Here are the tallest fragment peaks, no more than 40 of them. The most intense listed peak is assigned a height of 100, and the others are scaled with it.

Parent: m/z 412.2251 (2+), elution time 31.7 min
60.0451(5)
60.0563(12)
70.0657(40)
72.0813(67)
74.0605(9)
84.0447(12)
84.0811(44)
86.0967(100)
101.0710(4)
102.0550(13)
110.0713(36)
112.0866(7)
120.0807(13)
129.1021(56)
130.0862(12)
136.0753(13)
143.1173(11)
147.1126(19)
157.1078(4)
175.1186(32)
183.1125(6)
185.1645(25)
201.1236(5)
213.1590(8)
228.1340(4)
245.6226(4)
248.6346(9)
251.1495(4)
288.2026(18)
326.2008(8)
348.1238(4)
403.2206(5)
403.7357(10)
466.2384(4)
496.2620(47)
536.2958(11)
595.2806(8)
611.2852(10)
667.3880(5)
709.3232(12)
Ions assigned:
| m/z | ion |
|---|---|
| 175.1186 | y1 |
| 496.2620 | y4 |
| 248.6346 | y4 2+ |
| 611.2852 | y5 |
| 213.1590 | b2 |
| 157.1078 | y1-H2O |
| 185.1645 | a2 |
| 403.2206 | precursor-H2O 2+ |
| 60.0451 | S immonium |
| 70.0657 | P immonium |
| 72.0813 | V immonium |
| 86.0967 | L/I immonium |
| 110.0713 | H immonium |
| 112.0866 | R-NH3 immonium |
Sequence: VLDPSHR (moderate)
Precursor neutral mass: 822.436 Da

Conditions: The biological material was derived from Homo sapiens. Recorded for this sample: strain: HSkMC; material: skeletal muscle cells; genotype: overexpression of Flag-tagged cFeimin; treatment: adenoviral infection; bait Flag-cFeimin; time: 48 h differentiation; extract: anti-Flag (DYKDDDK) agarose pull-down; fraction: gel region 75-150 kDa. The protease here was trypsin. Mass spectrometer: Orbitrap Fusion. Fragmentation method: HCD.